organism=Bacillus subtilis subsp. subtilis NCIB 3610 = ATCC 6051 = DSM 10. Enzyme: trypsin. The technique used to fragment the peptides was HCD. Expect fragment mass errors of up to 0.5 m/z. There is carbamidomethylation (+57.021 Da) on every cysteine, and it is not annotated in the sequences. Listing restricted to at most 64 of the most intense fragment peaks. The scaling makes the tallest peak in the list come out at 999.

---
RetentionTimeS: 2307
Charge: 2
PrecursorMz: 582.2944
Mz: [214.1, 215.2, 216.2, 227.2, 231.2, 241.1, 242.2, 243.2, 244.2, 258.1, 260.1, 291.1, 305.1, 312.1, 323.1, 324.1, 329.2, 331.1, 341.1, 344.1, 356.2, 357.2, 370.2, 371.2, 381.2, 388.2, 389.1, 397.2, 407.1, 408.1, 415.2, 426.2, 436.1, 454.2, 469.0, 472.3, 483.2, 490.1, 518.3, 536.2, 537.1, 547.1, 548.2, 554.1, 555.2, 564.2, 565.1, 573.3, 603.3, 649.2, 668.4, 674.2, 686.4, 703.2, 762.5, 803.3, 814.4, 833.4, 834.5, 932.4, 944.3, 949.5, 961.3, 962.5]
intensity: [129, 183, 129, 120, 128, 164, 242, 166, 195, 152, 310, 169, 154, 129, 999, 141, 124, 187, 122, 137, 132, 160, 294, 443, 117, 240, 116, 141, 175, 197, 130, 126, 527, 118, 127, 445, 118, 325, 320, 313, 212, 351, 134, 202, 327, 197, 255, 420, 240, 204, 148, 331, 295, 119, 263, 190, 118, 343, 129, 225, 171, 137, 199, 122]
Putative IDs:
#1 AMQALIEMEK: very strong
Chemical formula: C49H86N12O16S2
Theoretical neutral mass: 1162.5726 Da
Precursor mass error: +1.4 ppm
Backbone bonds with an ion: 7 of 9
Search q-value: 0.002
Source protein: DNA polymerase III PolC-type (polC, P13267)
Protein positions: 189-198
Protein's organism: Bacillus subtilis
Measured neutral mass: 1162.574 Da
Peak assignments:
- y2-H2O, 258.1
- b3, 331.1
- y3, 407.1
- y4, 536.2
- y9^2, 547.1
- p-H2O^2, 573.3
- y5, 649.2
- y6, 762.5
- y7, 833.4
- y7 M+1, 834.5
- y8, 961.3
- y8 M+1, 962.5